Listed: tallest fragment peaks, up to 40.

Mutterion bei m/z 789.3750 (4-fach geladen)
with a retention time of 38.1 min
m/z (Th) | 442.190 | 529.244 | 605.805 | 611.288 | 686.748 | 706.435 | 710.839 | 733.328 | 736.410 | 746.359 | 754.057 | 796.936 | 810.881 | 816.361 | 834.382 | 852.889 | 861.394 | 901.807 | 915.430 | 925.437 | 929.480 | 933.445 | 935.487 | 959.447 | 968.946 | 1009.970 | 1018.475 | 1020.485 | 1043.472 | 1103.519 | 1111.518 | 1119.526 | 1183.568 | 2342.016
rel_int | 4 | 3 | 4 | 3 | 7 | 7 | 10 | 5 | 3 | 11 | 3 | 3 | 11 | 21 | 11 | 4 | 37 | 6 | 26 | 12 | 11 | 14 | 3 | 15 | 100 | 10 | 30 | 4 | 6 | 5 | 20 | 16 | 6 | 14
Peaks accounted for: 710.839: y12²⁺; 746.359: y13²⁺; 810.881: y14²⁺; 861.394: y15²⁺; 925.437: y16²⁺; 968.946: y17²⁺; 1018.475: y18²⁺; 1111.518: y19²⁺; 959.447: y25³⁺; 529.244: b4; 733.328: b6; 834.382: b7; 933.445: b8; 1119.526: b9; 929.480: y8-NH3; 852.889: y15-NH3²⁺; 1009.970: y18-NH3²⁺; 816.361: b7-H2O; 915.430: b8-H2O
Candidate sequences:
#1 (fo)-HLYSGFTVWVSQTEATDEESAKEEARR (0.35)

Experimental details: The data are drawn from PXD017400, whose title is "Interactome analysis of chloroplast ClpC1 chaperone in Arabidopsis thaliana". Source species: Arabidopsis thaliana. Conditions of this sample: material: rosette leaf, StrepTactin affinity eluate. The proteins underwent trypsin digestion. For these measurements the instrument was Q Exactive.